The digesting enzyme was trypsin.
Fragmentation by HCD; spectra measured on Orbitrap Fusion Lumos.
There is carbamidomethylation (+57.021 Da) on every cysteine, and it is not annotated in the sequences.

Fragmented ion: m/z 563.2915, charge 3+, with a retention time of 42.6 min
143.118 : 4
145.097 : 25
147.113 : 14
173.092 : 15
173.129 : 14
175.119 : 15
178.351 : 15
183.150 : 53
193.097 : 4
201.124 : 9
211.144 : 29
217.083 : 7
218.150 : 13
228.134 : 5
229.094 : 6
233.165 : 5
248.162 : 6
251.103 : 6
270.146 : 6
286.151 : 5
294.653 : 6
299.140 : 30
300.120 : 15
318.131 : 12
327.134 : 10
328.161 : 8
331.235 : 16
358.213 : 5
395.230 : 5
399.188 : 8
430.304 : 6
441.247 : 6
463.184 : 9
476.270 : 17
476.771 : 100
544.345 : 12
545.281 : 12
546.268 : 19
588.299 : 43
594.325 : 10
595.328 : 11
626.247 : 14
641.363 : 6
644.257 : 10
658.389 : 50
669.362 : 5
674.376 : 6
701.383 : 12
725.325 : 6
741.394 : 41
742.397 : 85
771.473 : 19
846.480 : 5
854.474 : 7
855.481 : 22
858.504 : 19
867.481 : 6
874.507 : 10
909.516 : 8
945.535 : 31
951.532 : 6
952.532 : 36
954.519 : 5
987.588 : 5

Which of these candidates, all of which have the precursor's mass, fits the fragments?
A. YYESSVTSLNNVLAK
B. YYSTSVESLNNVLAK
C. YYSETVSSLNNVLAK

(C)
Count the b and y ions that match: 9 for A, 9 for B and 11 for C.

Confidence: 0.99
Ion assignments: 147.113 y1 | 201.124 y2-NH3 | 218.150 y2 | 299.140 a2 | 300.120 internal-SET-H2O | 318.131 internal-SET | 327.134 b2 | 328.161 internal-NNV | 331.235 y3 | 430.304 y4 | 441.247 internal-LNNV | 544.345 y5 | 626.247 b5-H2O | 641.363 y6-NH3 | 644.257 b5 | 658.389 y6 | 771.473 y7 | 858.504 y8 | 945.535 y9
Likely also present: TAPIFAQFTK/2 at m/z 562.31, with 173.092 b2 | 248.162 y2 | 270.146 b3 | 395.230 y3 | 594.325 y5 | 741.394 y6 | 854.474 y7 | 951.532 y8